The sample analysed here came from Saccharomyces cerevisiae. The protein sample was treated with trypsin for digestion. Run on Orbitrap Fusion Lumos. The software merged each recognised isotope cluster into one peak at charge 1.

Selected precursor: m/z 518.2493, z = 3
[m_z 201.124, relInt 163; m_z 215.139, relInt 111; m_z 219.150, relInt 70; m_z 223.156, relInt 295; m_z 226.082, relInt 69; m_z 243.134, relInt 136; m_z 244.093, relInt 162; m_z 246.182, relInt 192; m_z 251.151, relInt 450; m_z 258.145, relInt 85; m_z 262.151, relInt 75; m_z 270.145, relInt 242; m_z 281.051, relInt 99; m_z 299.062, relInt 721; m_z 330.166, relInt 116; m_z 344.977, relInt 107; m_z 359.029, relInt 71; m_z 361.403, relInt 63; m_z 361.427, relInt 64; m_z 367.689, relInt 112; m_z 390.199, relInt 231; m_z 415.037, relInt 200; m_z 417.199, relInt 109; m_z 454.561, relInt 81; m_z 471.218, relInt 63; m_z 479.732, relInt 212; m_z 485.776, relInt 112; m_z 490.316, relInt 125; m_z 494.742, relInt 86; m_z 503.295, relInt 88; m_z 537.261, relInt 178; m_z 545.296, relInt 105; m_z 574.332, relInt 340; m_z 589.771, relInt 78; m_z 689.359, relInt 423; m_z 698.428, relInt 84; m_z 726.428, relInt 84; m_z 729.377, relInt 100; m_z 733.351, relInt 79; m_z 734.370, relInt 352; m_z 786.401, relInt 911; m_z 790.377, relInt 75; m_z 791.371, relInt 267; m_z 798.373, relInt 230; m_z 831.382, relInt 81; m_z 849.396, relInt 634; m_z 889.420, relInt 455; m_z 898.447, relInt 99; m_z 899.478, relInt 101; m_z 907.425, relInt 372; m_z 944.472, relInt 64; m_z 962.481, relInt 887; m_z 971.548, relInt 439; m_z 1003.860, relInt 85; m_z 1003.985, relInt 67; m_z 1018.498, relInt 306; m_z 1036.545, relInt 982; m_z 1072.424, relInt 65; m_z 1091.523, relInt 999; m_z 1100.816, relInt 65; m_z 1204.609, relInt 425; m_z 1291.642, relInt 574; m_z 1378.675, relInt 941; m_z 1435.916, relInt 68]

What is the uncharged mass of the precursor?
Using (m/z − 1.00728) × 3, the mass is 1551.726 Da.

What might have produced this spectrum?
* SSSSLELDSEKNEK, probability 0.99

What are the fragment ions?
244.09 b3-H2O, 258.15 y2-H2O, 330.17 internal SLE, 367.69 y6 2+, 390.20 y3, 417.20 internal SSLE, 537.26 y9-H2O 2+, 733.35 y13 2+, 734.37 y6, 831.38 y7-H2O, 849.40 y7, 944.47 y8-H2O, 962.48 y8, 1091.52 y9, 1204.61 y10, 1291.64 y11, 1378.68 y12

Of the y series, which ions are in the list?
y3, y6, y7, y8, y9, y10, y11, y12 and y13.